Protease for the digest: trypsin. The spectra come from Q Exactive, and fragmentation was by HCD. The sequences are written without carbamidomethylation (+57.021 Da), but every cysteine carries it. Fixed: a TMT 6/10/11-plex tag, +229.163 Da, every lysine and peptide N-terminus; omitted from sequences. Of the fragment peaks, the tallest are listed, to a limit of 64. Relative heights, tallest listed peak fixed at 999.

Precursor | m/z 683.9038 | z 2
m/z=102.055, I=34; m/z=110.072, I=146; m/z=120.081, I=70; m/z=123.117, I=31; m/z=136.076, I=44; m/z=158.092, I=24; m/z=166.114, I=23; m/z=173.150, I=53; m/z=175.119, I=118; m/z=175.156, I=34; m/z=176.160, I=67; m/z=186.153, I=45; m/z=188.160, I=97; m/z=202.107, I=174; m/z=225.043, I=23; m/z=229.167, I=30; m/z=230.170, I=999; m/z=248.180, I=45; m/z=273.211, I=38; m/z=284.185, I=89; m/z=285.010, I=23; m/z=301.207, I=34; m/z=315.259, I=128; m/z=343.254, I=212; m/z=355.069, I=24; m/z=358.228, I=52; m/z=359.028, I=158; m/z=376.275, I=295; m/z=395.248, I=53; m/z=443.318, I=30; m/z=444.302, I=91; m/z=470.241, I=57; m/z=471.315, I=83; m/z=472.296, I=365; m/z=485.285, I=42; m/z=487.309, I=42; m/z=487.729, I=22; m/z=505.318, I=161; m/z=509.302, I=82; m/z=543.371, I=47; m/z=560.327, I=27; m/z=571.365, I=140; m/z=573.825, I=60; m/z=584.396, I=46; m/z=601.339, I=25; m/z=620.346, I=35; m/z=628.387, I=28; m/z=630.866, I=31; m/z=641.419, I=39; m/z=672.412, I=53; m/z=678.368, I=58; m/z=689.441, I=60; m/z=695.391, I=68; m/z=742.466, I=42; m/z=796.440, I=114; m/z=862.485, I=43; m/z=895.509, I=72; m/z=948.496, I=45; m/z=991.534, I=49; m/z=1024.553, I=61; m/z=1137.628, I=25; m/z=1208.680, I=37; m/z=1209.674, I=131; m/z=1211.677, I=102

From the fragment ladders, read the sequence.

The neutral mass of the precursor (m/z 683.9038, 2+) is 1365.793 Da.

Start at 19.018 (water plus a proton) and follow the y series from the C-terminus:
y1 376.275: +357.257 = K(+229.16)
y2 505.318: +129.043 = E
y3 695.391: +190.073 = W(+3.99)
y4 796.440: +101.049 = T
y5 895.509: +99.069 = V
y6 1024.553: +129.044 = E
Step from the last y ion to MH+: 342.25 = L/I with the terminal +229.16

b-ion series, N-terminus onward, starting at 1.007 (a proton):
b1 343.254: +342.247 = L/I with the terminal +229.16
b2 472.296: +129.042 = E
b3 571.365: +99.069 = V
b4 672.412: +101.047 = T
b5 862.485: +190.073 = W(+3.99)
b6 991.534: +129.049 = E
Mass difference, last b ion to MH+ minus H2O: 357.26 = K(+229.16)

The matched peptide is LEVTW[Trp->Kynurenin]EK, calculated mass 1365.791 Da. The steps do not tell L from I, so the letters chosen there are not shown by the ladders.

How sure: 0.90
Peaks accounted for:
| m/z | ion |
|---|---|
| 102.055 | Imm-E |
| 230.170 | whole tag |
| 315.259 | a1 |
| 343.254 | b1 |
| 376.275 | y1 |
| 444.302 | a2 |
| 472.296 | b2 |
| 487.309 | y2-18 |
| 505.318 | y2 |
| 543.371 | a3 |
| 571.365 | b3 |
| 672.412 | b4 |
| 678.368 | y3-17 |
| 695.391 | y3 |
| 796.440 | y4 |
| 862.485 | b5 |
| 895.509 | y5 |
| 991.534 | b6 |
| 1024.553 | y6 |